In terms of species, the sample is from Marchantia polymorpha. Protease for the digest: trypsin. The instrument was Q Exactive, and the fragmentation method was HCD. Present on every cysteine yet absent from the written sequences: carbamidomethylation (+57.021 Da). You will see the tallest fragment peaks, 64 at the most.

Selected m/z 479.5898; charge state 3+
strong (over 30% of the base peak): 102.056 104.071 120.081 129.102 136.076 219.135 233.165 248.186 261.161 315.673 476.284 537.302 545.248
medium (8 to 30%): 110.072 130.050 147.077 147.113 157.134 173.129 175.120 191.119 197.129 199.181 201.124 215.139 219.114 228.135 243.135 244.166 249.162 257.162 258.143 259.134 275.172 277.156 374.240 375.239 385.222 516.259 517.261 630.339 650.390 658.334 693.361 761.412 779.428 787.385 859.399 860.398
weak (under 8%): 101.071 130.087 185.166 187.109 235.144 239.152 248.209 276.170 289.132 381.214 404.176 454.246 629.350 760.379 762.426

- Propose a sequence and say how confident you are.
  IRDCIELYVQK, probability 0.99

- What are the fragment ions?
  147.113 y1 | 275.172 y2 | 374.240 y3 | 537.302 y4 | 650.390 y5 | 779.428 y6 | 385.222 b3 | 545.248 b4 | 658.334 b5 | 787.385 b6 | 129.102 y1-H2O | 130.087 y1-NH3 | 257.162 y2-H2O | 258.143 y2-NH3 | 761.412 y6-H2O | 381.214 y6-H2O++ | 630.339 a5 | 101.071 Q immonium | 102.056 E immonium | 136.076 Y immonium

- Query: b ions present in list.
  b3, b4, b5 and b6.

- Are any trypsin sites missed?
  Cleavage was missed after R2, for a total of 1.

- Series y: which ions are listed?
  y1, y2, y3, y4, y5 and y6.

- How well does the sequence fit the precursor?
  Error -1.2 ppm vs. calculated m/z 479.5904.